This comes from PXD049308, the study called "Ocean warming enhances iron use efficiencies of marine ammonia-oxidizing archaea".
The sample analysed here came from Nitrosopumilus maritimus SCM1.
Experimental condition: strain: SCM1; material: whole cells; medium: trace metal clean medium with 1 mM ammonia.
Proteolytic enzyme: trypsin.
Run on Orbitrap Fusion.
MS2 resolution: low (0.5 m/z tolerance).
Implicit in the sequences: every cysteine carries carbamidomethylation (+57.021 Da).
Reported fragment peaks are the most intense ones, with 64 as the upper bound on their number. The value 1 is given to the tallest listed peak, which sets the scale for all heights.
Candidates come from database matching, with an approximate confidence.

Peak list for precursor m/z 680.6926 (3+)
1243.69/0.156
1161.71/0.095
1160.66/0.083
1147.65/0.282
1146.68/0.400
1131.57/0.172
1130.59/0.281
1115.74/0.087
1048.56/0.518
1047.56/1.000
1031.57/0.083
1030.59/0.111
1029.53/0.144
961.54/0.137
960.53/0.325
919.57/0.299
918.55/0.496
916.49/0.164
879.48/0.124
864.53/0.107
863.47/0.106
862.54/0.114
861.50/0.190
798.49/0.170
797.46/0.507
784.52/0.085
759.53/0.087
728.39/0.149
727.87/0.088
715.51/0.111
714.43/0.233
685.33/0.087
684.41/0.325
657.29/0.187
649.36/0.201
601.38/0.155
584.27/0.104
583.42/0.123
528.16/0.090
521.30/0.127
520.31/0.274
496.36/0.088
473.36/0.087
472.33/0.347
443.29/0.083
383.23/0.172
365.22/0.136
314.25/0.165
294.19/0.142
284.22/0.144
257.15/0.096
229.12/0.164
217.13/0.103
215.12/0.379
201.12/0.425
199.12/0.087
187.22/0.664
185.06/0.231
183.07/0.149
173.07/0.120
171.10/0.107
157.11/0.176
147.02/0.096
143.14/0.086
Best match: SPVSGIANAITLCVHPEFK
Reliability: almost certain, 99%
Modifications: only the fixed ones | Mass error: +2.4 ppm | Share of listed intensity explained: 24% | Bonds covered: 10 of 18 | Protein: OBG-type G domain-containing protein (Nmar_0980, A9A3E4) | Residues: 38-56 | Order not fixed by the main ion series: S1-P2, S4-A9, C13-V14, P16-E17
Peaks accounted for:
b9 797.46
y9 1130.59
y4 520.31
b2 185.06
y5 657.29
a2 157.11
y9 isotope 1131.57
b9 isotope 798.49
y7 916.49
y10 1243.69
b3 284.22
y8 1029.53
y2 294.19
y4 isotope 521.30
y8 isotope 1030.59
y1 147.02